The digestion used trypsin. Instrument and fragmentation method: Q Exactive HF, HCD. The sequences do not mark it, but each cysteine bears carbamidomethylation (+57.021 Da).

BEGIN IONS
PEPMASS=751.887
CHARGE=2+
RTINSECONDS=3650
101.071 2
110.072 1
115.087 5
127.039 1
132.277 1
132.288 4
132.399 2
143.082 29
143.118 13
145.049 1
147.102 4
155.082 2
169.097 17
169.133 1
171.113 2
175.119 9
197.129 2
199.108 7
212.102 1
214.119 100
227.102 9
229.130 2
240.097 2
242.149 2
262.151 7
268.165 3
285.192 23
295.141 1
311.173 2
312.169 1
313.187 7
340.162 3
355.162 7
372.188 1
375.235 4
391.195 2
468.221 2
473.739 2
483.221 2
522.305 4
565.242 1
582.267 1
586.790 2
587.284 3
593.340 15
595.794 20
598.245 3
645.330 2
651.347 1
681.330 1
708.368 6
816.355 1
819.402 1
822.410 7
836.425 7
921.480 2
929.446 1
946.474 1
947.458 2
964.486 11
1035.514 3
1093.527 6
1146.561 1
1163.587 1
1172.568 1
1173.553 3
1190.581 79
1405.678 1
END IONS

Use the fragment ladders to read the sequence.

The precursor is at m/z 751.887, its charge is 2+, and its neutral mass is 1501.759 Da.

y-ion series, C-terminus onward, starting at 19.018 (water plus a proton):
y1 175.119: +156.101 = R
y2 262.151: +87.032 = S
y3 375.235: +113.084 = L/I
y4 522.305: +147.070 = F
y5 593.340: +71.035 = A
y6 708.368: +115.028 = D
y7 836.425: +128.057 = Q
y8 964.486: +128.061 = Q
y9 1093.527: +129.041 = E
y10 1190.581: +97.054 = P
End of the y ladder to MH+: 312.19 = a mass that would fit R + R

b ions read from the N-terminal end; the starting point is a proton (1.007):
b2 143.082: +142.075 = a mass that would fit A + A
b3 214.119: +71.037 = A
b4 313.187: +99.068 = V

From these steps alone: [gap 142.075]AVPEQQDAFLSR. Each L may be isoleucine.

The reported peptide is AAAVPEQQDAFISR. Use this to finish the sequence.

142.075 = AA (calculated 142.074)
The peptide's calculated mass is 1501.753 Da.

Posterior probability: 0.99
Annotation:
175.119 y1
262.151 y2
375.235 y3
522.305 y4
593.340 y5
708.368 y6
836.425 y7
964.486 y8
1093.527 y9
1190.581 y10
595.794 y10^2
645.330 y11^2
143.082 b2
214.119 b3
313.187 b4
819.402 y7-NH3
946.474 y8-H2O
947.458 y8-NH3
473.739 y8-H2O^2
1172.568 y10-H2O
1173.553 y10-NH3
586.790 y10-H2O^2
587.284 y10-NH3^2
115.087 a2
285.192 a4
143.118 int(AV-CO)
169.133 int(VP-CO)
171.113 int(AV)
197.129 int(VP)
199.108 int(PE-CO)
227.102 int(PE)
242.149 int(AAV)
268.165 int(AVP)
355.162 int(PEQ)
483.221 int(PEQQ)
598.245 int(PEQQD)
101.071 immonium Q